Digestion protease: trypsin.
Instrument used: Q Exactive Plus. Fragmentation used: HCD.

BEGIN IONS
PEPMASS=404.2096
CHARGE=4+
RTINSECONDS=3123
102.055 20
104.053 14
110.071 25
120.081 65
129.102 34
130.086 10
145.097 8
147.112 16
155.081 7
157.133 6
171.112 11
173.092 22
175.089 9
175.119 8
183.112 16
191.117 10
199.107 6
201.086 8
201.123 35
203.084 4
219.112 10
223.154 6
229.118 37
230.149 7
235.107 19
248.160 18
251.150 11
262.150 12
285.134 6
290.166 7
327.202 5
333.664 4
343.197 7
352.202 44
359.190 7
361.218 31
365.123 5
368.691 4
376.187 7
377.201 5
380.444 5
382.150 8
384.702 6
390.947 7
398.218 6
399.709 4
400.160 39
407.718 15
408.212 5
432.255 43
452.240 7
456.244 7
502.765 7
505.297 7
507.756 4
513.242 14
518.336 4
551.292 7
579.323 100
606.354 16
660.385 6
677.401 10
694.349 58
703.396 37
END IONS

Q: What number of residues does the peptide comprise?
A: Residues: 14.

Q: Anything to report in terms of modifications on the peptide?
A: No.

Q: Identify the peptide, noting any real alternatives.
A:
1. DFHLPTAEPTKETK, 99%

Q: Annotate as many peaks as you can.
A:
147.112  y1+
248.160  y2+
377.201  y3+
505.297  y4+
703.396  y6+
352.202  y6++
452.240  y8++
502.765  y9++
551.292  y10++
400.160  b3+
513.242  b4+
129.102  y1-H2O+
130.086  y1-NH3+
230.149  y2-H2O+
359.190  y3-H2O+
343.197  y6-H2O++
407.718  y7-H2O++
408.212  y7-NH3++
382.150  b3-H2O+
235.107  a2+
399.709  parent-H2O++++
327.202  internal PTK
398.218  internal FHL
456.244  internal EPTK
102.055  immonium E
110.071  immonium H
120.081  immonium F

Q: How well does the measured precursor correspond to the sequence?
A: theoretical_mz=404.2097; error=-0.2 ppm.